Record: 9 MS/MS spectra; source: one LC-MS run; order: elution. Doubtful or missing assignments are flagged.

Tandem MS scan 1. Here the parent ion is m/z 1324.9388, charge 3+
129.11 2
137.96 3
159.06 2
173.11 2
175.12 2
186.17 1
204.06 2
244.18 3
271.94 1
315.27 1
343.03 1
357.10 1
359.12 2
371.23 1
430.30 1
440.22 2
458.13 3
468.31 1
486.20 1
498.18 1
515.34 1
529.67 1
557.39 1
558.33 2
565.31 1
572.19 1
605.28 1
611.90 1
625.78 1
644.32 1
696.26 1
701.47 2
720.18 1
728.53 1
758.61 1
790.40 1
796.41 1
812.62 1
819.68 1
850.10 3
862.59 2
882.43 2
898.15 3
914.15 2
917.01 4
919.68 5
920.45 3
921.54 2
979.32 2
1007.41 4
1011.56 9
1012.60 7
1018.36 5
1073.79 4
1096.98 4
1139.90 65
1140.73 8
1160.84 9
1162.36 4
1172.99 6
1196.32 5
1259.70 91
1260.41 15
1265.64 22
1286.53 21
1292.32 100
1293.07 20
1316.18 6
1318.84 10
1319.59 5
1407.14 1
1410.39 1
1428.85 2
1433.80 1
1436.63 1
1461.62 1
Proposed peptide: unassigned

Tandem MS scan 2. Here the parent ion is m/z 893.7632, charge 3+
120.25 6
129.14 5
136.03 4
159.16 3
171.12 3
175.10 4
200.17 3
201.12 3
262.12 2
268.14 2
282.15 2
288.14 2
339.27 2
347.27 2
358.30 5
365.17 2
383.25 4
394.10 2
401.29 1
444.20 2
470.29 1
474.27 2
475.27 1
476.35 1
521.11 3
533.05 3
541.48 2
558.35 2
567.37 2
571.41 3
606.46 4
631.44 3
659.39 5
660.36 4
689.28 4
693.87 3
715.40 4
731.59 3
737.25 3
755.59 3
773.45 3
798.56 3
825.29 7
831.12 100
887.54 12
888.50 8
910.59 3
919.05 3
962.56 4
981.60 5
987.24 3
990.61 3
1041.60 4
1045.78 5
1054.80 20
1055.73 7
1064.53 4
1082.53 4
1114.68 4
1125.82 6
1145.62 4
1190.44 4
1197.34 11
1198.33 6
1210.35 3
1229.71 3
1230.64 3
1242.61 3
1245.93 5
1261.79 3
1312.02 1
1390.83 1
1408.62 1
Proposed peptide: unknown

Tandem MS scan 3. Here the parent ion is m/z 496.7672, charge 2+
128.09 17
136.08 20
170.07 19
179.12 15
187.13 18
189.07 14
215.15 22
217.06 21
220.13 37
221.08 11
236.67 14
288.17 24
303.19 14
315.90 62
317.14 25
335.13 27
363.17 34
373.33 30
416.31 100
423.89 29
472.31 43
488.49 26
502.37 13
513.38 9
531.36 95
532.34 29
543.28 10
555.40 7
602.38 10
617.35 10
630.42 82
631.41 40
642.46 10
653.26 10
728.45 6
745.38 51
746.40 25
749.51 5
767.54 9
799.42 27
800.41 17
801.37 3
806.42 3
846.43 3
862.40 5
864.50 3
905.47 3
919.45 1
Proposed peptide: unassigned

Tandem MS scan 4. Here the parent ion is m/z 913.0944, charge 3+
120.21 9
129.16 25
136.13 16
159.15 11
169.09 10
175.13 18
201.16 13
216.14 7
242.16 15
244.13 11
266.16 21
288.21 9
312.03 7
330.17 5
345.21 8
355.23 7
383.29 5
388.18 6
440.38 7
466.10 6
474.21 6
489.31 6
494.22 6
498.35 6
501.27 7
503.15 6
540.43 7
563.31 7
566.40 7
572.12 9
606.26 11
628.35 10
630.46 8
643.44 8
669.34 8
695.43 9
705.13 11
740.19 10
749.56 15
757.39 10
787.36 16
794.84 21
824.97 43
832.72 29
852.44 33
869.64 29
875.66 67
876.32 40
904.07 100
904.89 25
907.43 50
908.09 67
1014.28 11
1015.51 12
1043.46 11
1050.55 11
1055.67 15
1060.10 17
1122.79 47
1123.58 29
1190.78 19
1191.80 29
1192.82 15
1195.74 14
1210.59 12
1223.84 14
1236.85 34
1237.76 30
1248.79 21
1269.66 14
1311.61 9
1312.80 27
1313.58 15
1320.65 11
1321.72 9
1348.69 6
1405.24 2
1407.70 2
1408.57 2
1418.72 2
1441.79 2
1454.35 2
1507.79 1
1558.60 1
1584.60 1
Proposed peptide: no confident match

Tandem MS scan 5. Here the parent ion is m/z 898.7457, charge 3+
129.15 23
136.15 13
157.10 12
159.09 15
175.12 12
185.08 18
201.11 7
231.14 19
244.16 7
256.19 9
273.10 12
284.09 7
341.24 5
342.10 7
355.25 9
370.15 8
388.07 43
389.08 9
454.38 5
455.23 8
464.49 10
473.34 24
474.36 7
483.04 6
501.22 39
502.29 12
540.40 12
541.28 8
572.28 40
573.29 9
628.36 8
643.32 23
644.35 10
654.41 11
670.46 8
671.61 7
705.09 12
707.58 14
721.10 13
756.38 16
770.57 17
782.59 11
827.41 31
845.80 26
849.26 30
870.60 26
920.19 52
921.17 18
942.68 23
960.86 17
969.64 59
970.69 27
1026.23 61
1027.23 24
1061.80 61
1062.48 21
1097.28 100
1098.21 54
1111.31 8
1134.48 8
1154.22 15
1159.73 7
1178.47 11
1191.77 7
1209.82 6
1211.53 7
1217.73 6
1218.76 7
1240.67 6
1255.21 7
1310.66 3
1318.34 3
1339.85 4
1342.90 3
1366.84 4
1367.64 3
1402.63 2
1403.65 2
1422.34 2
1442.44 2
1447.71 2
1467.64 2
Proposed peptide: [Acetyl]-DDDIAALVVDNGSGM[Oxidation]CK[Methyl]AGFAGGDAPR
Assignment confidence: 90%
Elemental formula: C111H176N32O42S2
Peak labels:
  157.10 y1-H2O
  175.12 y1
  273.10 b2
  370.15 b3-H2O
  388.07 b3
  389.08 b3 isotope
  501.22 b4
  502.29 b4 isotope
  572.28 y6 or b5
  643.32 y7 or b6
  756.38 b7 or y16++
  827.41 a8
  920.19 y19++
  969.64 y20++
  1026.23 b20++ or y21++
  1061.80 b21++ or y22++
  1097.28 y23++
  1154.22 y24++
  1211.53 y25++
  1240.67 b12
  1310.66 y13

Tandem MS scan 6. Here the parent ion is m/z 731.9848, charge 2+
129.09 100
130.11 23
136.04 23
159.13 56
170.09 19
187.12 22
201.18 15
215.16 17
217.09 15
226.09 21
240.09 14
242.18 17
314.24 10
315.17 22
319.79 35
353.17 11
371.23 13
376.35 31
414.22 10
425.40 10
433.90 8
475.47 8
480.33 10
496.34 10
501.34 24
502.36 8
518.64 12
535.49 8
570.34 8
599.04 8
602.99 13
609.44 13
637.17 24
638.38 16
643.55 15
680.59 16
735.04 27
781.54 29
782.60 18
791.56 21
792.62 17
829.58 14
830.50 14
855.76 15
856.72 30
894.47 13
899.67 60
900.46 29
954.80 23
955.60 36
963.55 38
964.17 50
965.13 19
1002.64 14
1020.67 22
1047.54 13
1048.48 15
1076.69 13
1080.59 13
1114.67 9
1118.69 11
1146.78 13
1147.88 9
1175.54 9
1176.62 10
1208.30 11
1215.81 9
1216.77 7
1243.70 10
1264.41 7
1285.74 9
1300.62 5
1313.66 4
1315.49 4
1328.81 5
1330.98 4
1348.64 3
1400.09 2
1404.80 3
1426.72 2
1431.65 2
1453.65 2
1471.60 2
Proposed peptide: unidentified

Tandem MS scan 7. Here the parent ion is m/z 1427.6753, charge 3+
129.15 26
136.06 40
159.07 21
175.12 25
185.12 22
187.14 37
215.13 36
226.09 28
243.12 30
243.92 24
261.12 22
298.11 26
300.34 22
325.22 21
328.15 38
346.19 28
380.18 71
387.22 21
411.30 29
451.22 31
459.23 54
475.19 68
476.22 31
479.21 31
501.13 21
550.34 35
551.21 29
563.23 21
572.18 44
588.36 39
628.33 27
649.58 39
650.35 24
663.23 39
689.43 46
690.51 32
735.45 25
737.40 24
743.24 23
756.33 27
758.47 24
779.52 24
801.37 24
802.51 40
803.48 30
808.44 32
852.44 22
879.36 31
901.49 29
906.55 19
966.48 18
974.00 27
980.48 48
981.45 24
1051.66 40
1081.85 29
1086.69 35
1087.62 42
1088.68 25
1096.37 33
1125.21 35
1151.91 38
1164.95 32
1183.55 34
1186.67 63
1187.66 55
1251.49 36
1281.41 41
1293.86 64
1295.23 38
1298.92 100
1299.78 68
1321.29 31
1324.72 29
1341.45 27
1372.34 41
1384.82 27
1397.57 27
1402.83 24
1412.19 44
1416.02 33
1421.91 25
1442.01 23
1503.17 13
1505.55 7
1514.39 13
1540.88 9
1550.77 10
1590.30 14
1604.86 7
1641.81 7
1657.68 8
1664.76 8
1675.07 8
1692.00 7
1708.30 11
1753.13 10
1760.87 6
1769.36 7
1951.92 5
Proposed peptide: not identified

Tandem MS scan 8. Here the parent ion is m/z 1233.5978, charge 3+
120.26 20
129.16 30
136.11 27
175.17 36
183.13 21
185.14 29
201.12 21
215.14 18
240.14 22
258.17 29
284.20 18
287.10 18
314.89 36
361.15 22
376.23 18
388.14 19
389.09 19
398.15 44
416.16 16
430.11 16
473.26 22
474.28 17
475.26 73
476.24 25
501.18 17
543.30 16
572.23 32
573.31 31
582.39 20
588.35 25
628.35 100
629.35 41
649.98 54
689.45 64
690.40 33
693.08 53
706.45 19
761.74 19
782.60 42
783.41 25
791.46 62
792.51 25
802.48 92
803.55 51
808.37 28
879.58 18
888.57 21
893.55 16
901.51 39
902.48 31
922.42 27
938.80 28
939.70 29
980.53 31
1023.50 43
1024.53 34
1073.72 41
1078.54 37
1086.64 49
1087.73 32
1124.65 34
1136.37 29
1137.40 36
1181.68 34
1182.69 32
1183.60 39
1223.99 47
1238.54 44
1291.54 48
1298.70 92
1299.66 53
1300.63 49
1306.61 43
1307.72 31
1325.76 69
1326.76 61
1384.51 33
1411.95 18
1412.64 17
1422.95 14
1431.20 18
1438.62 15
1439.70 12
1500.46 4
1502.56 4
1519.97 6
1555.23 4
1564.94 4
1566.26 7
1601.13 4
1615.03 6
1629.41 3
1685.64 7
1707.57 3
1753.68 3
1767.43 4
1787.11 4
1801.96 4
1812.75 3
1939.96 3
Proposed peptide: not identified

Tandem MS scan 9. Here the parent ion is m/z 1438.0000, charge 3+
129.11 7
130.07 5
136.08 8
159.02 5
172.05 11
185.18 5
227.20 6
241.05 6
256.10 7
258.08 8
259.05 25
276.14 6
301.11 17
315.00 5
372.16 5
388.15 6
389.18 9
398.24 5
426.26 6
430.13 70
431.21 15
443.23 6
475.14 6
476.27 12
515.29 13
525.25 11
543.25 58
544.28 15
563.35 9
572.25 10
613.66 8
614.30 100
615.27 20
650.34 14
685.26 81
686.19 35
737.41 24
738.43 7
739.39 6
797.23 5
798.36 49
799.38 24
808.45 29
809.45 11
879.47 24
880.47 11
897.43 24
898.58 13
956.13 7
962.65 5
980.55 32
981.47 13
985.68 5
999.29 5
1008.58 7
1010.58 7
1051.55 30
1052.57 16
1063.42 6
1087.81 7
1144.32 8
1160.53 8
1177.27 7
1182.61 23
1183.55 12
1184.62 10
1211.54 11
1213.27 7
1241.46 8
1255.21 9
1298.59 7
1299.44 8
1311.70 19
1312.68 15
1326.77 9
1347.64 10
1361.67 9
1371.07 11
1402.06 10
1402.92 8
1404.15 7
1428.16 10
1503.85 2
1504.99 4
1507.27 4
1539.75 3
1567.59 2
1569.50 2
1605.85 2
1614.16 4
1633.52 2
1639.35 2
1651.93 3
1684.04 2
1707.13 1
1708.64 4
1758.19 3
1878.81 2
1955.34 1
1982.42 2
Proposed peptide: none found

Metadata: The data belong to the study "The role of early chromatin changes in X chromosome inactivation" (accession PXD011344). The sample was prepared from Mus musculus. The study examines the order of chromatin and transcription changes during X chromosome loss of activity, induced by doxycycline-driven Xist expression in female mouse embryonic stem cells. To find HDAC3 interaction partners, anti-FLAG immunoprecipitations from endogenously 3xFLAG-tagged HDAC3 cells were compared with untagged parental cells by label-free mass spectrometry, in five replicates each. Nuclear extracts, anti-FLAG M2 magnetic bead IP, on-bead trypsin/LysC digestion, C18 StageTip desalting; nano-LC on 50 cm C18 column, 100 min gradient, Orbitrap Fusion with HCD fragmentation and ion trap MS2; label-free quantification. Protein digestion was performed with trypsin. Run on Orbitrap Fusion, fragmented with HCD. Fragment tolerance: 0.5 m/z.